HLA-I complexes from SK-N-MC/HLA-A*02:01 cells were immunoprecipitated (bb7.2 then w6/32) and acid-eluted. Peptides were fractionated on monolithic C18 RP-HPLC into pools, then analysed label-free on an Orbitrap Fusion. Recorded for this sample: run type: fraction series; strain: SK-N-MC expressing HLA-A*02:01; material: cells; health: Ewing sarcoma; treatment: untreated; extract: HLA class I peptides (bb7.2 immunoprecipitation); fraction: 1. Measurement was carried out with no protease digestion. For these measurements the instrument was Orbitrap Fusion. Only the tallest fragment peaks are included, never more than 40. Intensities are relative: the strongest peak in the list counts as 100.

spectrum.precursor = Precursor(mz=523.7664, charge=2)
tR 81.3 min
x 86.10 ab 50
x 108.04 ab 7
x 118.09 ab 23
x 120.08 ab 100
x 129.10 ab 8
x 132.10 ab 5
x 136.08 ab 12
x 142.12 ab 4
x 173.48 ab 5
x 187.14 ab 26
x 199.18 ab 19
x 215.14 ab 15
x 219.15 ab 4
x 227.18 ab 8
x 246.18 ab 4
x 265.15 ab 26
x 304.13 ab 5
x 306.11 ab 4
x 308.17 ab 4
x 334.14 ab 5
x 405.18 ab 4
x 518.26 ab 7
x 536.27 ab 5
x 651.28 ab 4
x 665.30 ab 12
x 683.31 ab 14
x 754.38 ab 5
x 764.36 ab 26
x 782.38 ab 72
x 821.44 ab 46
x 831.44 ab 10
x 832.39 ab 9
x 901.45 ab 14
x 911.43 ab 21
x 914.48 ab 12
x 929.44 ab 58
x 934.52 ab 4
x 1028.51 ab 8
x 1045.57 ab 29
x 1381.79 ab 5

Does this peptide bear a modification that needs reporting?
Yes, this peptide has oxidation on M6.

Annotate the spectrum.
118.09 = y1; 265.15 = y2; 832.39 = y7; 215.14 = b2; 536.27 = b5; 683.31 = b6; 782.38 = b7; 929.44 = b8; 518.26 = b5-H2O; 665.30 = b6-H2O; 764.36 = b7-H2O; 911.43 = b8-H2O; 187.14 = a2; 754.38 = a7; 901.45 = a8; 306.11 = int. GTM(ox); 405.18 = int. GTM(ox)V; 86.10 = imm. L/I; 120.08 = imm. F; 136.08 = imm. Y

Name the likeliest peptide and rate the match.
LTYGTM(ox)VFV [near certain, 99%]

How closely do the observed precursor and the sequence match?
Theory gives m/z 523.7650; the error is then +2.7 ppm.